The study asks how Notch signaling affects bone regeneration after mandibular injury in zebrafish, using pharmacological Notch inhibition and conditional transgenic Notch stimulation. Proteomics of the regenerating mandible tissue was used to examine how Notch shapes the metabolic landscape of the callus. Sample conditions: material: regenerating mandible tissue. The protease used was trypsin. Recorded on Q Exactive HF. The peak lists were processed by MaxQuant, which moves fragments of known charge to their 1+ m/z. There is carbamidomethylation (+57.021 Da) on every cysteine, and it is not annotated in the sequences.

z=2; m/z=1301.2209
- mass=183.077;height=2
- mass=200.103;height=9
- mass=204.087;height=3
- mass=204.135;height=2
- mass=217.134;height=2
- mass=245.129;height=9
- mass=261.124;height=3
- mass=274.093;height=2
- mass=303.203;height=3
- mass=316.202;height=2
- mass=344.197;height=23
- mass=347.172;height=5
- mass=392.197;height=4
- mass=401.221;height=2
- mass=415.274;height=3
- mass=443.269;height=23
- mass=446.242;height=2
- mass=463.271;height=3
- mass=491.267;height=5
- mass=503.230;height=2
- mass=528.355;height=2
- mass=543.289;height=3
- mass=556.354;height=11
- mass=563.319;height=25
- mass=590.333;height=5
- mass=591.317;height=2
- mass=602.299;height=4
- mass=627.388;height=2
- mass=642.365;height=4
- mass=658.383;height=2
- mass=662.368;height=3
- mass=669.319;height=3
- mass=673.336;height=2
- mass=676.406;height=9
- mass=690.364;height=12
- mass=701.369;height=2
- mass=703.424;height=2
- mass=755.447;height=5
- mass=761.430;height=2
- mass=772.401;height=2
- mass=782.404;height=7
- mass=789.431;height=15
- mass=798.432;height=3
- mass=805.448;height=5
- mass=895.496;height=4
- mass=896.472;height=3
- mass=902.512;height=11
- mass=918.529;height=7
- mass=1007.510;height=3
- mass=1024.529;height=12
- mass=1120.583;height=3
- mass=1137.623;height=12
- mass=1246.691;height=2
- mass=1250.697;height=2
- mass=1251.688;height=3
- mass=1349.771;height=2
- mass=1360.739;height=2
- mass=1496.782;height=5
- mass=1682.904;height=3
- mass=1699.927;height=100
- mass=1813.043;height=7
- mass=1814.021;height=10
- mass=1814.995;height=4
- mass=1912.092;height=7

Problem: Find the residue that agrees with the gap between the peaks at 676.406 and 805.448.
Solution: The gap is 129.042, which matches glutamate (E), residue mass 129.043.

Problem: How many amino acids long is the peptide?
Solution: 23 residues.

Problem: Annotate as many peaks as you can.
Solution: 204.135 (y2 +GK); 303.203 (y3 +V); 563.319 (y5 +PY); 676.406 (y6 +L); 805.448 (y7 +E); 918.529 (y8 +L); 1246.691 (y11 +SQI); 1360.739 (y12 +N); 1699.927 (y15 +PEI); 1912.092 (y17 +VI); 200.103 (b2 +AQ); 347.172 (b3 +F); 690.364 (b6 +PFV); 789.431 (b7 +V); 902.512 (b8 +I); 1682.904 (y15-17); 183.077 (b2-17); 673.336 (b6-17); 772.401 (b7-17); 662.368 (a6); 217.134 (int FP-28); 245.129 (int FP); 261.124 (int PY); 344.197 (int PFV); 392.197 (int FPF); 443.269 (int PFVV); 491.267 (int FPFV); 556.354 (int PFVVI); 669.319 (int PEINSQ)

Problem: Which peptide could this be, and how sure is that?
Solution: AQFPFVVIPEINSQILELPYVGK - 99%

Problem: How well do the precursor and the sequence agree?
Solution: With a calculated m/z of 1301.2200, the error comes to +0.7 ppm.

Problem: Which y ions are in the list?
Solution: y2, y3, y5, y6, y7, y8, y11, y12, y15 and y17.

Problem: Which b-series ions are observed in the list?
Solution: b2, b3, b6, b7 and b8.